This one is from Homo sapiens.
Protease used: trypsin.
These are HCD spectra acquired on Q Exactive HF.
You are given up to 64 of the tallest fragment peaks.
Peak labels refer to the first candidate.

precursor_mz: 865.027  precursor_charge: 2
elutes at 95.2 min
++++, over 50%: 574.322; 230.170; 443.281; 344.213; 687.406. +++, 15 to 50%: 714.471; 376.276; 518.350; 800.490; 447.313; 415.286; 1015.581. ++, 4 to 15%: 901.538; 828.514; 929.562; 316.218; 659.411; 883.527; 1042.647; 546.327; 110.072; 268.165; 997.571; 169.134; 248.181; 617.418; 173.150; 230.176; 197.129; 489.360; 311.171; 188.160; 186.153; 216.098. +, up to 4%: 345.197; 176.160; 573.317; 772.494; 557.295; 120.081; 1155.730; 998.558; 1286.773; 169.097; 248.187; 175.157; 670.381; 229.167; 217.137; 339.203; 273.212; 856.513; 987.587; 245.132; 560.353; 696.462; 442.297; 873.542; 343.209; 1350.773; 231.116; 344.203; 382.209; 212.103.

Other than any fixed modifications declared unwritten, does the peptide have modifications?
Yes. Modification entry: a TMT 6/10/11-plex tag on the N-terminus and a TMT 6/10/11-plex tag on K12.

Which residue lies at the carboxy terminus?
Lysine (K)

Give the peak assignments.
376.276 y1
447.313 y2
518.350 y3
617.418 y4
714.471 y5
828.514 y6
929.562 y7
1042.647 y8
1155.730 y9
1286.773 y10
344.213 b1
443.281 b2
574.322 b3
687.406 b4
800.490 b5
901.538 b6
1015.581 b7
557.295 b3-NH3
670.381 b4-NH3
883.527 b6-H2O
997.571 b7-H2O
998.558 b7-NH3
316.218 a1
415.286 a2
546.327 a3
659.411 a4
772.494 a5
873.542 a6
987.587 a7
856.513 precursor-NH3++
169.134 internal-PV-CO
197.129 internal-PV
212.103 internal-NP
216.098 internal-TN
217.137 internal-MI-CO
231.116 internal-VM
245.132 internal-MI
268.165 internal-PVA
311.171 internal-NPV
339.203 internal-PVAA
344.203 internal-VMI
382.209 internal-NPVA
230.170 intact tag

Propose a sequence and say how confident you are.
  [+229.1629]-NVMILTNPVAAK[+229.1629] (prob. 0.99)

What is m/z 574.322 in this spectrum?
You are looking at b3 at m/z 574.322, which corresponds to the first 3 residues (NVM), charge 1+.